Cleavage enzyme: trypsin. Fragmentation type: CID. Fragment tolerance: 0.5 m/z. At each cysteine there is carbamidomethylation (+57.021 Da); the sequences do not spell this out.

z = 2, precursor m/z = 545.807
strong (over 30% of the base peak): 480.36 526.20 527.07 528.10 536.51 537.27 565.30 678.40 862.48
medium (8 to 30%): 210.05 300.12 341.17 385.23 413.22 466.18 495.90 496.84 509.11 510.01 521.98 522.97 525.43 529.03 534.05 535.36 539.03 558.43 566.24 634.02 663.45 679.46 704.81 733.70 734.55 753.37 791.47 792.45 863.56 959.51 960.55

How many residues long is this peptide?
It contains 9 residues.

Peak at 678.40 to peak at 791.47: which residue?
The gap is 113.07, which matches leucine or isoleucine (L/I), residue mass 113.08.

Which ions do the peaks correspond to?
466.18 (y3), 565.30 (y4), 678.40 (y5), 791.47 (y6), 862.48 (y7), 959.51 (y8), 480.36 (y8^2), 300.12 (b3), 413.22 (b4), 526.20 (b5), 753.37 (b7), 385.23 (a4), 536.51 (precursor-H2O^2), 566.24 (y4 isotope), 679.46 (y5 isotope), 863.56 (y7 isotope), 960.55 (y8 isotope)

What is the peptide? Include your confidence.
MPALLVQYR
Probability correct: 99%

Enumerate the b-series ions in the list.
b3, b4, b5 and b7.

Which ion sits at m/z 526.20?
m/z: 526.20 | Ion: b5 | Description: the first 5 residues (MPALL), charge 1+

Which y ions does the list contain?
y3, y4, y5, y6, y7 and y8.

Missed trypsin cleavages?
No missed sites.